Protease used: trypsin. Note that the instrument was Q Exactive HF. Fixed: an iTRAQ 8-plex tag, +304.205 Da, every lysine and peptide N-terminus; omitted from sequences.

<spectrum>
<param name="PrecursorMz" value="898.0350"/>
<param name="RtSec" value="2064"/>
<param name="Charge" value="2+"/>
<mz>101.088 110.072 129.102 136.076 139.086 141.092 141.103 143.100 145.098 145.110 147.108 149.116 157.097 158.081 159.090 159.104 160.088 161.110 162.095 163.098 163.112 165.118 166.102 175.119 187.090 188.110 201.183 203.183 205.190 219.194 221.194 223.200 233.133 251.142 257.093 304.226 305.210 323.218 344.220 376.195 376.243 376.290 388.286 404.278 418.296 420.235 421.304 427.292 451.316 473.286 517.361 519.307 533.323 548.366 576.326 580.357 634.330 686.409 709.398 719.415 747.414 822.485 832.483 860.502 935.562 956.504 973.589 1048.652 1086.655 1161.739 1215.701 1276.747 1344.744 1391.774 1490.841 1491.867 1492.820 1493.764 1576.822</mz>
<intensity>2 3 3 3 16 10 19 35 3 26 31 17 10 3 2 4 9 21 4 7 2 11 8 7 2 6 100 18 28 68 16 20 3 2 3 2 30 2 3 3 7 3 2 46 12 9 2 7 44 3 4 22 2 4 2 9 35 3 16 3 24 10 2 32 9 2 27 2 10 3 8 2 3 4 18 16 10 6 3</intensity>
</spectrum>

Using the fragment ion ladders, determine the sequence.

Charge 2+ and m/z 898.0350 put the neutral mass of the precursor at 1794.055 Da.

y series read C-terminus first; origin at water plus a proton (19.018):
y1 451.316: +432.298 = K(+304.21)
y2 580.357: +129.041 = E
y3 709.398: +129.041 = E
y4 822.485: +113.087 = L/I
y5 935.562: +113.077 = L/I
y6 1048.652: +113.090 = L/I
y7 1161.739: +113.087 = L/I
y8 1276.747: +115.008 = D
y9 1391.774: +115.027 = D
The last y ion falls 403.29 short of MH+, which corresponds to V with the terminal +304.21

The b-ion series, read from the N-terminus, with a start of 1.007 (one proton):
b1 404.278: +403.271 = V with the terminal +304.21
b2 519.307: +115.029 = D
b3 634.330: +115.023 = D
b4 747.414: +113.084 = L/I
b5 860.502: +113.088 = L/I
b6 973.589: +113.087 = L/I
b7 1086.655: +113.066 = L/I
b8 1215.701: +129.046 = E
b9 1344.744: +129.043 = E
Final b -> MH+ less water: 432.31 = K(+304.21)

VDDLLLIEEK matches; calculated mass 1794.060 Da. The masses do not tell L from I, so that choice is not read from the ladders.

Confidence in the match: 0.99
Fragment assignments:
404.278,b1
451.316,y1
634.330,b3
860.502,b5
305.210,whole tag
973.589,b6
747.414,b4
519.307,b2
709.398,y3
1086.655,b7
822.485,y4
580.357,y2
935.562,y5
1215.701,b8
1391.774,y9
1344.744,b9
376.290,a1
719.415,a4
1161.739,y7
1276.747,y8
1048.652,y6